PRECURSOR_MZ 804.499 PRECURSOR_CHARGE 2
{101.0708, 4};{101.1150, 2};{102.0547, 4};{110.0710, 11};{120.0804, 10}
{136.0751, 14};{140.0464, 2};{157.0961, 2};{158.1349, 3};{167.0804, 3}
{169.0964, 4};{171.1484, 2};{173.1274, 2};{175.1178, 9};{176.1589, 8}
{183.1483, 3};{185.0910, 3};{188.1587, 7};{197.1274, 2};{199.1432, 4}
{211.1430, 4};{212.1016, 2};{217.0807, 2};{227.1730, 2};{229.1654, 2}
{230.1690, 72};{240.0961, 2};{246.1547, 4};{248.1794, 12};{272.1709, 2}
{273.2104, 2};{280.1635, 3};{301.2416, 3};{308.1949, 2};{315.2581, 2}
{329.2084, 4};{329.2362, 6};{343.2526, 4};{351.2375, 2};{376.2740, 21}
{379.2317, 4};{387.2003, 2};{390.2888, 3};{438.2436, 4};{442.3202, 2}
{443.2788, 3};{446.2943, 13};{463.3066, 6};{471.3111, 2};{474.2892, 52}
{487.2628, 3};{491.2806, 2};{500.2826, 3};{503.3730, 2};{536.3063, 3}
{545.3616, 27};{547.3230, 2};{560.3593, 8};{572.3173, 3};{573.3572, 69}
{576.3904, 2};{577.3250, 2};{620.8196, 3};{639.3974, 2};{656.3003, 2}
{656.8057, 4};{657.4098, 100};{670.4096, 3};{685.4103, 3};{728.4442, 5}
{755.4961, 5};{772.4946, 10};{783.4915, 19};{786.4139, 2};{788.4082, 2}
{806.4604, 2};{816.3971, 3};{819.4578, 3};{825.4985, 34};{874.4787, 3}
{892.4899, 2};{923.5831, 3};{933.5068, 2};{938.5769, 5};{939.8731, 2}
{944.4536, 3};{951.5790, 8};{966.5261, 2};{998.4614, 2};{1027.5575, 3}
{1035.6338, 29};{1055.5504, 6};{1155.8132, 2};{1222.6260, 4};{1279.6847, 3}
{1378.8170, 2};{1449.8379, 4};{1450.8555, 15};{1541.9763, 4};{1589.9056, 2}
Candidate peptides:
  [TMT6plex]-PFVPLPAPPSK[TMT6plex], 0.99
Calculated monoisotopic mass: 1606.9852 Da
Intensity explained: 67%
Observed mass: 1606.983 Da
Order not shown by the fragments: P1-F2
Ion assignments:
120.0804 → imm. F
157.0961 → int. PS-CO
167.0804 → int. PS-H2O
169.0964 → int. PA
183.1483 → int. PL-CO
185.0910 → int. PS
197.1274 → int. VP
211.1430 → int. PL
230.1690 → cleaved tag
308.1949 → int. PLP
376.2740 → y1
379.2317 → int. PLPA
446.2943 → a2
463.3066 → y2
474.2892 → b2
545.3616 → a3
560.3593 → y3
573.3572 → b3
639.3974 → y4-H2O
657.4098 → y4
670.4096 → b4
728.4442 → y5
755.4961 → a5
783.4915 → b5
825.4985 → y6
923.5831 → a7
938.5769 → y7
951.5790 → b7
1035.6338 → y8

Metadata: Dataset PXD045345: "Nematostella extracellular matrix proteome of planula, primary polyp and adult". Source species: Nematostella vectensis. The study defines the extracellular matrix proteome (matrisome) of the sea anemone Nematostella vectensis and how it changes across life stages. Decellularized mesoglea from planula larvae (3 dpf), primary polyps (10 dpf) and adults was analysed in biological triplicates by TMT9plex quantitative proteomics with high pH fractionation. Conditions of this sample: material: decellularized mesoglea (extracellular matrix). Proteins were digested with trypsin. Instrument | Q Exactive.